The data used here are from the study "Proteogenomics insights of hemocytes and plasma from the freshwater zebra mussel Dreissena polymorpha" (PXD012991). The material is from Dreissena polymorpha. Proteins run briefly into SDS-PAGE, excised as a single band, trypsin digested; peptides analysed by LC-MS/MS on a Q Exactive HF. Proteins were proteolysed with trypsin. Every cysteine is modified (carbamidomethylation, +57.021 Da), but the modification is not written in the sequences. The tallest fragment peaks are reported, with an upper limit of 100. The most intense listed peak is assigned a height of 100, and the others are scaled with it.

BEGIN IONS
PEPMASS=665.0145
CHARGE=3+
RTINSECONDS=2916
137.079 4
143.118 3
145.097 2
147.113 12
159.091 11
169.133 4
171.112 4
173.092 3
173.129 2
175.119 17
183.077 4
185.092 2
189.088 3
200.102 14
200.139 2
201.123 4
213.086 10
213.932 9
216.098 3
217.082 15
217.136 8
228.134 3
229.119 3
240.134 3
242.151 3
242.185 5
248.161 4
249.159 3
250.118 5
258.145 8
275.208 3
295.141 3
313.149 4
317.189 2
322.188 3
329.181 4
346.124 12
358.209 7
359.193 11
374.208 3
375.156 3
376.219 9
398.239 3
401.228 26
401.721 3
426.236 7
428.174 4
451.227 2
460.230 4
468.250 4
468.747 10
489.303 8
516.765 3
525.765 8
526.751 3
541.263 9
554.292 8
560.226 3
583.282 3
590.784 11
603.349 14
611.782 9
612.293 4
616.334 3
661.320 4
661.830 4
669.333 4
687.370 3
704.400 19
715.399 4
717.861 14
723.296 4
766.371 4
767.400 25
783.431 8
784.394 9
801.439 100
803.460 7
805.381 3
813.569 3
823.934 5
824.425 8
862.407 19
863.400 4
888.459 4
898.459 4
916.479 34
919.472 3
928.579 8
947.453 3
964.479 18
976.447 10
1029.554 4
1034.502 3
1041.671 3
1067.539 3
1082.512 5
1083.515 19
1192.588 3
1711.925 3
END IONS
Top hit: LKTASDANYLDPTNLQTK
P(correct): 0.99
Modifications: none
Theoretical neutral mass: 1992.0164 Da
Intensity explained: 48%
Bond coverage: 12 of 17
Measured neutral mass: 1992.022 Da
Matched peaks: 801.439 (y7) | 916.479 (y8) | 401.228 (y7(2+)) | 704.400 (y6) | 964.479 (b9) | 603.349 (y5) | 147.113 (y1) | 359.193 (y3-NH3) | 213.086 (internal DP) | 376.219 (y3) | 784.394 (b8-NH3) | 489.303 (y4) | 783.431 (y7-H2O) | 554.292 (internal PTNLQ) | 426.236 (internal PTNL) | 358.209 (y3-H2O) | 242.185 (b2) | 313.149 (internal PTN) | 1029.554 (y9) | 329.181 (internal TNL) | 201.123 (internal LD-CO) | 898.459 (y8-H2O) | 248.161 (y2) | 295.141 (internal PTN-H2O) | 687.370 (b7) | 1192.588 (b11) | 947.453 (b9-NH3) | 216.098 (internal TN) | 173.092 (internal TA) | 228.134 (internal NL) | 242.151 (b5-H2O(2+)) | 616.334 (b6) | 229.119 (internal LD) | 200.139 (internal NL-CO) | 145.097 (internal TA-CO) | 185.092 (internal DP-CO)